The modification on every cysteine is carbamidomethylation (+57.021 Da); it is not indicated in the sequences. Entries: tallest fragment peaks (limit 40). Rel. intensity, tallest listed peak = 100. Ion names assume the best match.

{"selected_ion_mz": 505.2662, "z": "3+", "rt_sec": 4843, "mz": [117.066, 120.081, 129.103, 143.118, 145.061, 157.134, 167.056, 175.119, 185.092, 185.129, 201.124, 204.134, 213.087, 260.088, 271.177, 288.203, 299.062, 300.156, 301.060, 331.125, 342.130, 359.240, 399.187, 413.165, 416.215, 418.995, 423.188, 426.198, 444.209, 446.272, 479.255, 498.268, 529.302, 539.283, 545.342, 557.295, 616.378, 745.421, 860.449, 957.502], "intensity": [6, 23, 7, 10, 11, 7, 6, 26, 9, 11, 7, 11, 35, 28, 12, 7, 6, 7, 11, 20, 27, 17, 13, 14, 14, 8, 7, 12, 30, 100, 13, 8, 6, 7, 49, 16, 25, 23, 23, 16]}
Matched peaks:
- 175.119: y1 +R
- 288.203: y2 +L
- 359.240: y3 +A
- 446.272: y4 +S
- 545.342: y5 +V
- 616.378: y6 +A
- 745.421: y7 +E
- 860.449: y8 +D
- 957.502: y9 +P
- 479.255: y9^2
- 145.061: b2 +SG
- 260.088: b3 +D
- 331.125: b4 +A
- 444.209: b5 +L
- 557.295: b6 +L
- 271.177: y2-17
- 426.198: b5-18
- 539.283: b6-18
- 117.066: a2
- 416.215: a5
- 529.302: a6
- 157.134: internal AL-28
- 185.092: internal PD-28
- 185.129: internal AL
- 213.087: internal PD
- 300.156: internal DAL
- 342.130: internal PDE
- 413.165: internal PDEA
Best hit: SGDALLPDEAVSALR - secure
PTMs: none; Chemical formula: C64H108N18O24; Monoisotopic mass: 1512.7784 Da; Error: -1.1 ppm; Intensity explained: 83%; Backbone bonds with an ion: 13 of 14; Protein: hydroxymethylpyrimidine kinase (Pden_0042, A1AY15); Residues: 128-142; Residues the ladder does not order: S1-G2

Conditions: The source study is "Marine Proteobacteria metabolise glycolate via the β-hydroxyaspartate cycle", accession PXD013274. Sample species: Paracoccus denitrificans PD1222. Experimental condition: strain: PD1222; material: cells; time: mid-exponential phase; extract: SDS lysate, tryptic peptides (SP3). Proteolysis: trypsin. Spectrometer: Q Exactive.